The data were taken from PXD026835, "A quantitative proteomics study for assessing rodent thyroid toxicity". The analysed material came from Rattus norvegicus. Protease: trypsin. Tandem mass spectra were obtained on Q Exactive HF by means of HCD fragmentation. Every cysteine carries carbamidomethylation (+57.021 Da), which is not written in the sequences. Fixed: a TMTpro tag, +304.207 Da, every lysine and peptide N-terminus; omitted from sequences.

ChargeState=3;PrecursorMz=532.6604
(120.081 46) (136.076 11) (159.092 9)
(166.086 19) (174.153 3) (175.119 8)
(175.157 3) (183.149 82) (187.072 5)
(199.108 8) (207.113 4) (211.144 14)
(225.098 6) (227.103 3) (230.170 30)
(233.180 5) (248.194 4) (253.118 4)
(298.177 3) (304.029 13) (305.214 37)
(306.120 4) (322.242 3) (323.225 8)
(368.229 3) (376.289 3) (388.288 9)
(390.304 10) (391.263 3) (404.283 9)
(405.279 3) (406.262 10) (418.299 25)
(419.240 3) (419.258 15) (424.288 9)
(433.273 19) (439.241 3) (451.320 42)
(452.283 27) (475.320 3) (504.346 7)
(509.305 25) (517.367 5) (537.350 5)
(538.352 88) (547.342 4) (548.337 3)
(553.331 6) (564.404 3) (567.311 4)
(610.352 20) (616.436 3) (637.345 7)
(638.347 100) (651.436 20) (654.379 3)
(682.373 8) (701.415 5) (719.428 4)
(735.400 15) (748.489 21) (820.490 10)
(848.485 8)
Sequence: FGEPIPISK (99%)
Mods: only the fixed ones
Molecular formula: C63[13C]14H124N12[15N]4O19
Precursor mass error: +0.9 ppm
Share of listed intensity explained: 64%
Bond coverage: 8 of 8
Source protein: Fumarylacetoacetase (Fah, P25093)
Protein's organism: Rattus norvegicus
Observed mass: 1594.959 Da
Fragment annotation: 120.081 [imm F] | 183.149 [internal-PI-CO] | 187.072 [internal-GE] | 199.108 [internal-EP-CO] | 211.144 [internal-PI] | 227.103 [internal-EP] | 298.177 [internal-PIS] | 305.214 [cleaved tag] | 424.288 [a1] | 451.320 [y1] | 452.283 [b1] | 509.305 [b2] | 538.352 [y2] | 610.352 [a3] | 638.347 [b3] | 651.436 [y3] | 735.400 [b4] | 748.489 [y4] | 820.490 [a5] | 848.485 [b5]